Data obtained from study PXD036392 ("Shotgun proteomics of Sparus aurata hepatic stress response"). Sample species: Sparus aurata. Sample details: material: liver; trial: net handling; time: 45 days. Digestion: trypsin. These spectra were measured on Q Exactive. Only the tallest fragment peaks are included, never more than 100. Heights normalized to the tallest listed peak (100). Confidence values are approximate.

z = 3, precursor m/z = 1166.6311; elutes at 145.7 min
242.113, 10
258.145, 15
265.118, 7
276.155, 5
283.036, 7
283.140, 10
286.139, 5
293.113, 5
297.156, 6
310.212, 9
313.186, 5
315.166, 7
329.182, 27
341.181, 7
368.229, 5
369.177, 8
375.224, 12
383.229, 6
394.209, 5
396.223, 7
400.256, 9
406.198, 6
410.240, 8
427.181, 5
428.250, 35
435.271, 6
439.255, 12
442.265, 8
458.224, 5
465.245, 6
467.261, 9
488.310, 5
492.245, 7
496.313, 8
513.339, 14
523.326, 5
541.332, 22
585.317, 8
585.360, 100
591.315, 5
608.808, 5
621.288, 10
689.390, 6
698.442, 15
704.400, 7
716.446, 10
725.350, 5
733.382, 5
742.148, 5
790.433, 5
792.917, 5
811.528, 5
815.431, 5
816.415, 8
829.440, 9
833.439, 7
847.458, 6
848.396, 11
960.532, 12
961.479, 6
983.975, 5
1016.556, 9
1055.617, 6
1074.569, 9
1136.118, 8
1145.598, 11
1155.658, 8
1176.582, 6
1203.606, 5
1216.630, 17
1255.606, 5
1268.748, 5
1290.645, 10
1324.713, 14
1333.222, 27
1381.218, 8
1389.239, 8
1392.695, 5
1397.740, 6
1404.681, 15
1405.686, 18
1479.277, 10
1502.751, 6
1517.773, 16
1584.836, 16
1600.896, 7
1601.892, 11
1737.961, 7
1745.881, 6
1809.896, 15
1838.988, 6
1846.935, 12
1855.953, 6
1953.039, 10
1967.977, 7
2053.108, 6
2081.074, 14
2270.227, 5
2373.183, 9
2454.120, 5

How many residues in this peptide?
Length: 31 residues.

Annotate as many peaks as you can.
- 258.145: y2-H2O
- 276.155: y2
- 283.140: int PQG
- 297.156: int VTN-H2O
- 310.212: int PLV
- 315.166: int VTN
- 329.182: int TNI
- 375.224: y3
- 396.223: int PQGI
- 400.256: a4
- 406.198: int IYE
- 410.240: b4-H2O
- 428.250: b4
- 439.255: int PLVE
- 458.224: int LTNE
- 467.261: int PQGIA
- 488.310: y4
- 492.245: int TNIY
- 513.339: a5
- 523.326: b5-H2O
- 541.332: b5
- 585.360: y5
- 698.442: y6
- 704.400: b6
- 811.528: y7
- 815.431: b7-H2O
- 816.415: b7-NH3
- 833.439: b7
- 1155.658: y10
- 1268.748: y11
- 1324.713: y24-NH3++
- 1333.222: y24++
- 1389.239: y25-NH3++
- 1397.740: y25++
- 1479.277: y26++
- 1600.896: y14
- 1601.892: y14 13C
- 1737.961: y15
- 1838.988: y16
- 1953.039: y17
- 2270.227: y20

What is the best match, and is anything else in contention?
IVTNIYEPQGIAFVNTHANFLTNELLPLVEK (prob. 99%)

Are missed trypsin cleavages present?
No missed sites.

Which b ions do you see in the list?
b4, b5, b6 and b7.

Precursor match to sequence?
Calculation gives m/z 1166.6275, hence an error of +3.1 ppm.